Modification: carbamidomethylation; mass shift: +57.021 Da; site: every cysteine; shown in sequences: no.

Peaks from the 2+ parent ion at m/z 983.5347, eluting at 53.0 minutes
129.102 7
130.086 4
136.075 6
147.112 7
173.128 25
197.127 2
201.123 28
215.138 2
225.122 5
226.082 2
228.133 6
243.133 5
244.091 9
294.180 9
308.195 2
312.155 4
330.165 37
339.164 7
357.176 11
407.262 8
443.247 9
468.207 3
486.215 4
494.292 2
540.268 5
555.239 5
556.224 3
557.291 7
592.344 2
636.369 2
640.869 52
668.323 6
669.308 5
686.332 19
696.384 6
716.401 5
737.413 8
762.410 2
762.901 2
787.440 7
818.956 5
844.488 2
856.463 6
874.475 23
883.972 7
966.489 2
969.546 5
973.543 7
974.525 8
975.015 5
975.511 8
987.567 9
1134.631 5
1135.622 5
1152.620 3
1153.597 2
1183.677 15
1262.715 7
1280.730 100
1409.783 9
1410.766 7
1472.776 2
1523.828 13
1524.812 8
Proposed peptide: SIELNEPPLVHTAASLFK 99%
Molecular formula: C90H144N22O27
Calculated monoisotopic mass: 1965.0571 Da
Mass error: -1.2 ppm
Intensity explained: 85%
Protein: Proteasome subunit beta type-6 (PSMB6, P28072)
Residues: 101-118
Ions assigned:
129.102 7 y1-18
130.086 4 y1-17
136.075 6 none
147.112 7 y1
173.128 25 a2
197.127 2 none
201.123 28 b2
215.138 2 internal IE-28
225.122 5 internal IE-18
226.082 2 internal NE-18
228.133 6 internal LN
243.133 5 internal IE
244.091 9 internal NE
294.180 9 y2
308.195 2 internal PPL
312.155 4 b3-18
330.165 37 b3
339.164 7 internal ELN-18
357.176 11 internal ELN
407.262 8 y3
443.247 9 b4
468.207 3 none
486.215 4 internal ELNE
494.292 2 y4
540.268 5 b5-17
555.239 5 none
556.224 3 none
557.291 7 b5
592.344 2 y11^2+
636.369 2 y6
640.869 52 y12^2+
668.323 6 b6-18
669.308 5 b6-17
686.332 19 b6
696.384 6 y13-18^2+
716.401 5 none
737.413 8 y7
762.410 2 y14^2+
762.901 2 none
787.440 7 none
818.956 5 y15^2+
844.488 2 none
856.463 6 y8-18
874.475 23 y8
883.972 7 none
966.489 2 none
969.546 5 none
973.543 7 y9
974.525 8 p-18^2+
975.015 5 p-17^2+
975.511 8 b9-18
987.567 9 none
1134.631 5 none
1135.622 5 none
1152.620 3 none
1153.597 2 none
1183.677 15 y11
1262.715 7 y12-18
1280.730 100 y12
1409.783 9 y13
1410.766 7 none
1472.776 2 b14
1523.828 13 y14
1524.812 8 none

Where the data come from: Sample: Homo sapiens. Tandem mass spectra were obtained by HCD.